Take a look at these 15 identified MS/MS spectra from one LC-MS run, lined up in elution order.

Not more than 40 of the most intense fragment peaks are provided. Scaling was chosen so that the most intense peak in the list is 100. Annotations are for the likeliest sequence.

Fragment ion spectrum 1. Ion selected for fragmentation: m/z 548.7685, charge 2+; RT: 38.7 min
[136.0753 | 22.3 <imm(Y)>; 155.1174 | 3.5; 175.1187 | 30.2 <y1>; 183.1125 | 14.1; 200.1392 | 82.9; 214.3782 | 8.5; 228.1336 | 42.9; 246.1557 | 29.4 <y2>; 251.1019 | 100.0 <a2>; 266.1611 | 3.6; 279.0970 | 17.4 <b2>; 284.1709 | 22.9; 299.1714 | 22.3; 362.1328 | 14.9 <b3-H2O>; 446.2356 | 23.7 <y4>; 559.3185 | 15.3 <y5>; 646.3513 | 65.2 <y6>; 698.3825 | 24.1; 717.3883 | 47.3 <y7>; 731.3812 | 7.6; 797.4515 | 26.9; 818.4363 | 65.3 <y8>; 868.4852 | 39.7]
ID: DYTASIAEAR
Confidence in the match: 99%
Calculated monoisotopic mass: 1095.5197 Da | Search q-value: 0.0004

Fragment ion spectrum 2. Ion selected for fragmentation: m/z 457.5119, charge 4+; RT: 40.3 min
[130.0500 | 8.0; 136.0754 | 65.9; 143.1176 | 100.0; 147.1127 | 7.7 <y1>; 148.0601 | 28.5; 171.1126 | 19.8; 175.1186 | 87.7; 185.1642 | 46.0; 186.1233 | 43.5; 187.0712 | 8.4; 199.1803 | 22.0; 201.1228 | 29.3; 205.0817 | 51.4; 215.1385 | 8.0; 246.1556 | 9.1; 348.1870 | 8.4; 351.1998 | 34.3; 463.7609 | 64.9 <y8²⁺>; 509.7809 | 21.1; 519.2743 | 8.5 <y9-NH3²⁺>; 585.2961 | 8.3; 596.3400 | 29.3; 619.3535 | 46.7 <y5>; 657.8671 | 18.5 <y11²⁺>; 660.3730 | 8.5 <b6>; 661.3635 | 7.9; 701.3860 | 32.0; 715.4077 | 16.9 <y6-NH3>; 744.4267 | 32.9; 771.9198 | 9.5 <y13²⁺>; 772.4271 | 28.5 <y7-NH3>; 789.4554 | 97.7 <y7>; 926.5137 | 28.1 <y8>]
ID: VGKDLFIQHGLTTNRK
Confidence in the match: 90%
Calculated monoisotopic mass: 1826.0163 Da | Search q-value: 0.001

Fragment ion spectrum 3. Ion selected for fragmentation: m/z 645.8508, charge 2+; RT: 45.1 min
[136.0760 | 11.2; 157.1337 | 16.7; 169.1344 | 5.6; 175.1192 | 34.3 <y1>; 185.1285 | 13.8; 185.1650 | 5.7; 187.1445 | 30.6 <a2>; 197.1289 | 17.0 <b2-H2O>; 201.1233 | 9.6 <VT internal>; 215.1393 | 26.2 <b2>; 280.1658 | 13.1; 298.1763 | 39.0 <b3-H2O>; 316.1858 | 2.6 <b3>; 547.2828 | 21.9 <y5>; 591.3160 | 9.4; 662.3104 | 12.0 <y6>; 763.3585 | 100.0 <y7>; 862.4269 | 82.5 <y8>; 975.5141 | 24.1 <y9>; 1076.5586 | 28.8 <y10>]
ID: LTTLVTDTEAAR
Confidence in the match: 99%
Calculated monoisotopic mass: 1289.6827 Da | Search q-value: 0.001

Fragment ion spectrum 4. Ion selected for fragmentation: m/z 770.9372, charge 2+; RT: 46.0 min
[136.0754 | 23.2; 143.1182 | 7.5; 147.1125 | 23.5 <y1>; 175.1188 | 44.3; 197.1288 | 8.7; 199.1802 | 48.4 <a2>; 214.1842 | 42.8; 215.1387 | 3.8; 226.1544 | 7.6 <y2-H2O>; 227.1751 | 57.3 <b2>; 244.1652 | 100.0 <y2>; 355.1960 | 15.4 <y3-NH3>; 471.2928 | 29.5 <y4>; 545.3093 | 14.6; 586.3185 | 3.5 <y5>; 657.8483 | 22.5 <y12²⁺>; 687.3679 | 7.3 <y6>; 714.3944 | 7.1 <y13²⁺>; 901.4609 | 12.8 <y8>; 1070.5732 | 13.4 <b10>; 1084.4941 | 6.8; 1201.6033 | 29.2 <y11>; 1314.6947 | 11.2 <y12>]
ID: ILIGDKDVTDVQPK
Confidence in the match: 99%
Calculated monoisotopic mass: 1539.8508 Da | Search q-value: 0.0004

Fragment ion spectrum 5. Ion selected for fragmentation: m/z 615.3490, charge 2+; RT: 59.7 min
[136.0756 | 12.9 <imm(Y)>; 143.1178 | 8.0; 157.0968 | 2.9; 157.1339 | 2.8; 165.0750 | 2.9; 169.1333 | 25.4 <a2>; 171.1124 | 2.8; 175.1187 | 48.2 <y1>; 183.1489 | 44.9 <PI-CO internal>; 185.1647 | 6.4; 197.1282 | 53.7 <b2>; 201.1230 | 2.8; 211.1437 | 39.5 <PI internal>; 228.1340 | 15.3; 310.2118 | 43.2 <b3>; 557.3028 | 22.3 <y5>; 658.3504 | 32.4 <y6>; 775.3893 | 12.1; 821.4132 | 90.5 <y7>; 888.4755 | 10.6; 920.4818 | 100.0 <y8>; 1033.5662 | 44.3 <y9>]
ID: VPIVYTGPLDR
Confidence in the match: 99%
Calculated monoisotopic mass: 1228.6816 Da | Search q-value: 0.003

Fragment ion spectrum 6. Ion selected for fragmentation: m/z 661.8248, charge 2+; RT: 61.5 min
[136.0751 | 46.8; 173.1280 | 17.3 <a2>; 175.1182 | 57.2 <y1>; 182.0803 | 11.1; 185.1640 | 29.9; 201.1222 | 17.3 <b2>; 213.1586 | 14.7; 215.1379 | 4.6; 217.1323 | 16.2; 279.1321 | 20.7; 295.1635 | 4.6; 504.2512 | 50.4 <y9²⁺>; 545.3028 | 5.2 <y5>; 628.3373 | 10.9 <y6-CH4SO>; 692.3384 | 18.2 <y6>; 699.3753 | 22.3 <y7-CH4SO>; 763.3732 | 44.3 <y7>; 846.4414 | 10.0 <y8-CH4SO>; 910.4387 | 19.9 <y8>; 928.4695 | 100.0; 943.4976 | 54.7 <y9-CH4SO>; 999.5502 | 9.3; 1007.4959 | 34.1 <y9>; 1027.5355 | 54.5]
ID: ISDPFAM[Oxidation]AELGR
Confidence in the match: 99%
Calculated monoisotopic mass: 1321.6336 Da | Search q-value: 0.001

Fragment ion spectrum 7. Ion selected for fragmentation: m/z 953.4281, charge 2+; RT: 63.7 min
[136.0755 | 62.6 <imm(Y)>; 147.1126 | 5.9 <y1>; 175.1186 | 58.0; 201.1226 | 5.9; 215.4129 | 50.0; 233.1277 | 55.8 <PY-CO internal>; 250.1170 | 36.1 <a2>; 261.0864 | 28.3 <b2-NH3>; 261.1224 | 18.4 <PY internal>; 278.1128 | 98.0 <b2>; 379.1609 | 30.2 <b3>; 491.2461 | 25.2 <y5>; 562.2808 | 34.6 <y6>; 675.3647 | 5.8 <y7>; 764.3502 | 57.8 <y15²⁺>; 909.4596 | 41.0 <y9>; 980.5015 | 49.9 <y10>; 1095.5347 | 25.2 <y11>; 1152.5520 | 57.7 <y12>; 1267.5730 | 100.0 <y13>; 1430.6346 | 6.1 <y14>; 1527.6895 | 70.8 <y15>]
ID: NYTPYDGDASFLAGATDK
Confidence in the match: 99%
Calculated monoisotopic mass: 1904.8428 Da | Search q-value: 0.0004

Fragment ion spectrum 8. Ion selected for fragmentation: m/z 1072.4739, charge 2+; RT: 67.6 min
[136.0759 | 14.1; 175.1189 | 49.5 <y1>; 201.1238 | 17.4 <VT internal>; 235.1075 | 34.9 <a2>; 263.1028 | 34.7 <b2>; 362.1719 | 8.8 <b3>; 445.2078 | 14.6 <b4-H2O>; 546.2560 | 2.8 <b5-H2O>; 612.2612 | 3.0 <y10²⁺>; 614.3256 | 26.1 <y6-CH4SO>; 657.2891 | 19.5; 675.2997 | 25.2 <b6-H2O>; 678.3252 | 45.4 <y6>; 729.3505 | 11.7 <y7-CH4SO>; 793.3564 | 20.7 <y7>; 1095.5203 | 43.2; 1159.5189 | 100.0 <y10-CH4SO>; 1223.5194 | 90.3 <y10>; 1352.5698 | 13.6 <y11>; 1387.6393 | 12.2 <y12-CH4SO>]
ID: DFVTTEVEPM[Oxidation]WDAADVM[Oxidation]R
Confidence in the match: 90%
Calculated monoisotopic mass: 2142.9238 Da | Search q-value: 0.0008

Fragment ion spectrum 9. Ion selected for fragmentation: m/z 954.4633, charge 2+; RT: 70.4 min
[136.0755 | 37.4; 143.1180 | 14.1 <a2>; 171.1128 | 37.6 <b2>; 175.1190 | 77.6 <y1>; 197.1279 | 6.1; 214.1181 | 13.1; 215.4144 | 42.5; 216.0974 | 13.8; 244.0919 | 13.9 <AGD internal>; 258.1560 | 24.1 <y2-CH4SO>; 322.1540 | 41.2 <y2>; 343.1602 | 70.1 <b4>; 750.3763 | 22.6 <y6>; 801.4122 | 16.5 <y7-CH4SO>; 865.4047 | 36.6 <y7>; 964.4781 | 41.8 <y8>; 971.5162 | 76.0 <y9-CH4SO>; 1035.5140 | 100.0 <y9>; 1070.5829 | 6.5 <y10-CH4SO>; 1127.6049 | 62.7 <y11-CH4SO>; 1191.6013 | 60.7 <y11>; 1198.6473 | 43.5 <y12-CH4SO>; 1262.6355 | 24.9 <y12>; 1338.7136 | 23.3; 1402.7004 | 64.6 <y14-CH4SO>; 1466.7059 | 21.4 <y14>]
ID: VAGDVGM[Oxidation]AGVAVDSILDM[Oxidation]R
Confidence in the match: 99%
Calculated monoisotopic mass: 1906.9128 Da | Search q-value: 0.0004

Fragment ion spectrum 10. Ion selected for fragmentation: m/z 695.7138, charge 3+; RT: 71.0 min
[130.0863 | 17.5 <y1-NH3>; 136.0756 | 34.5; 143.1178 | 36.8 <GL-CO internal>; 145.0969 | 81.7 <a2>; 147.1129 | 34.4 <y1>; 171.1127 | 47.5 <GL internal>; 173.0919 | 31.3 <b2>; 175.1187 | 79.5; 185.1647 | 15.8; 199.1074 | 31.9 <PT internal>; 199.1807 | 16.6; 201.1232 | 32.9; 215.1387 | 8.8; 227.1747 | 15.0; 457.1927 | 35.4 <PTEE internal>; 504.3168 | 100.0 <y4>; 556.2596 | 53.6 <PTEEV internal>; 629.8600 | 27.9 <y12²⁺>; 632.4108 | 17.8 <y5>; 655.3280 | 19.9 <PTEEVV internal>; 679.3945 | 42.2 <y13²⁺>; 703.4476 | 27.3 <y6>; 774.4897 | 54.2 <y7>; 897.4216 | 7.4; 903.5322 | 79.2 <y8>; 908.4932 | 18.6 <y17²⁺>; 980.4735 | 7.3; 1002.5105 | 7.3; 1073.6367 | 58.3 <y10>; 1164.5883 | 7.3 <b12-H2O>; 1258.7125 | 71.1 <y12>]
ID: TAPTEEVVGQGLEAAKPFIK
Confidence in the match: 99%
Calculated monoisotopic mass: 2084.1154 Da | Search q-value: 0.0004

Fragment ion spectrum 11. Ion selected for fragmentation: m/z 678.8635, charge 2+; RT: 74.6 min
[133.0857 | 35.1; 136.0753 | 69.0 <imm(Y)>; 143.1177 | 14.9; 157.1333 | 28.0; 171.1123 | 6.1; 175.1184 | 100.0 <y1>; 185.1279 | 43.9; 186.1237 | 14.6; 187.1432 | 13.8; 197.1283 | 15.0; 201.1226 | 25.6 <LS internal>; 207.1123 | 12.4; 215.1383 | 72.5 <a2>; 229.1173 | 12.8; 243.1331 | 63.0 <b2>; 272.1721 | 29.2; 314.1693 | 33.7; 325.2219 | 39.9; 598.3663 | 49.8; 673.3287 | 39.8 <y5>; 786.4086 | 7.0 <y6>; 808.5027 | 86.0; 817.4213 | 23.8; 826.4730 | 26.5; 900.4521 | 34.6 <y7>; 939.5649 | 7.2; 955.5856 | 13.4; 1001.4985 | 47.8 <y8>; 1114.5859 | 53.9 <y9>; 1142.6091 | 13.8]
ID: IELTNLSFYTR
Confidence in the match: 99%
Calculated monoisotopic mass: 1355.7085 Da | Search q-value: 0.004

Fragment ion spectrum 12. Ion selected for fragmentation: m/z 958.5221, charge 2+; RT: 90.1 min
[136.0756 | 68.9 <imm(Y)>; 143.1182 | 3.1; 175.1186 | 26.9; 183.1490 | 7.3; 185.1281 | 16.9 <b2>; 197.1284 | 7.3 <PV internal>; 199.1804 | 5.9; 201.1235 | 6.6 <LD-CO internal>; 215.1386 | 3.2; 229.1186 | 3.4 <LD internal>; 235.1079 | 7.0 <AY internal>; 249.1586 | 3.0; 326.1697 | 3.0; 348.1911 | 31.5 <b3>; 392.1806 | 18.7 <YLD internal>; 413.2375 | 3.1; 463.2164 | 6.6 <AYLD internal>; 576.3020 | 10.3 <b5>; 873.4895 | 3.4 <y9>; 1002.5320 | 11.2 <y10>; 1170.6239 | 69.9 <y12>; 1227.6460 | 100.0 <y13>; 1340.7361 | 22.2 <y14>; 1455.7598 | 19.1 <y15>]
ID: LAYLDLGPAEGRPVGFGAL
Confidence in the match: 90%
Calculated monoisotopic mass: 1915.0203 Da | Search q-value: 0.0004

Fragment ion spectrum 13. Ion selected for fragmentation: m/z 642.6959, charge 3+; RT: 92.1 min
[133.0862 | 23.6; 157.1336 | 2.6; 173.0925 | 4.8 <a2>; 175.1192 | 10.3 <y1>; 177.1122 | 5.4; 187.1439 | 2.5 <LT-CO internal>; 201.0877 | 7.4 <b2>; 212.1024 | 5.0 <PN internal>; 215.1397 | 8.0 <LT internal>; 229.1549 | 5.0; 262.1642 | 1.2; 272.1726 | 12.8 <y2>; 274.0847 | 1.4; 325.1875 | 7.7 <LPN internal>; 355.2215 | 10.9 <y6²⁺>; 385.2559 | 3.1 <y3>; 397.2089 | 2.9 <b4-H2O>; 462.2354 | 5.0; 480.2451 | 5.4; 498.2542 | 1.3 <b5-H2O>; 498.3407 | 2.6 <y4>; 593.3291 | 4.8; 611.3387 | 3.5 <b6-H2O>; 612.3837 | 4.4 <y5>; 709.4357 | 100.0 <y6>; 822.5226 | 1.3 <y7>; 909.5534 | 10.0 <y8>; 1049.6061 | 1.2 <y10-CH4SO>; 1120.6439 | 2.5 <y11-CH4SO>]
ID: EALTTIIAGM[Oxidation]SLPNLLPR
Confidence in the match: 99%
Calculated monoisotopic mass: 1925.0656 Da | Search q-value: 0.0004

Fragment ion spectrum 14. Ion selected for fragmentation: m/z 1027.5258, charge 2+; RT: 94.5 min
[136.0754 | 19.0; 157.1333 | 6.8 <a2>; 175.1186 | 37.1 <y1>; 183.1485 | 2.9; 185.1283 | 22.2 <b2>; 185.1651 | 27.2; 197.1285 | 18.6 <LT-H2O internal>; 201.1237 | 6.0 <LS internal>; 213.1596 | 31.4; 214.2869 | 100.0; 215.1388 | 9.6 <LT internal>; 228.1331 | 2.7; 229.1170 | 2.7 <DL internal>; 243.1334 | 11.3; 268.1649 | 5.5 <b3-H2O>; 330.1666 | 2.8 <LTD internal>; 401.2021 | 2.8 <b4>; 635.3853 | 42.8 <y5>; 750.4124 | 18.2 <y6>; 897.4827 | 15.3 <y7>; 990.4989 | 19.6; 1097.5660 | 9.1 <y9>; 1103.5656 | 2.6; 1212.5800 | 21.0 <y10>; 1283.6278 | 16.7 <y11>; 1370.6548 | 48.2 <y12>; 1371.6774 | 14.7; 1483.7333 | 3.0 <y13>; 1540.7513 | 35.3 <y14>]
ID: ALTDLGLSADEAFDSILFR
Confidence in the match: 99%
Calculated monoisotopic mass: 2053.0368 Da | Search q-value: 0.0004

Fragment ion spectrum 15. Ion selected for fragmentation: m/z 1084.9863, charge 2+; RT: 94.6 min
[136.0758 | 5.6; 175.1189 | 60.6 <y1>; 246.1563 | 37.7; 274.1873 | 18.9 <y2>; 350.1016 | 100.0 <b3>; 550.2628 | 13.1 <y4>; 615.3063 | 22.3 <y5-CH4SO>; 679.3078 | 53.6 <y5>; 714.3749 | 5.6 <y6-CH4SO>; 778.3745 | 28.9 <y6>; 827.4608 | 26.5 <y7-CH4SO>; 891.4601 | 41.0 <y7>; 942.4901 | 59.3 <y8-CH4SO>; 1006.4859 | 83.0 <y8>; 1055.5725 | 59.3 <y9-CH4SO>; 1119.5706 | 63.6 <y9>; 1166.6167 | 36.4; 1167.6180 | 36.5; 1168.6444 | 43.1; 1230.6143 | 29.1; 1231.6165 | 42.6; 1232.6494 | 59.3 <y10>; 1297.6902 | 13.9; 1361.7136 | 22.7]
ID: SDM[Oxidation]VDDEELLDLVEM[Oxidation]EVR
Confidence in the match: 99%
Calculated monoisotopic mass: 2167.9501 Da | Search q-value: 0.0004

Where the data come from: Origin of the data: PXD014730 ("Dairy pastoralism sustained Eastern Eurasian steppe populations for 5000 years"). Digested with trypsin. Measurements were performed with Q Exactive as the instrument.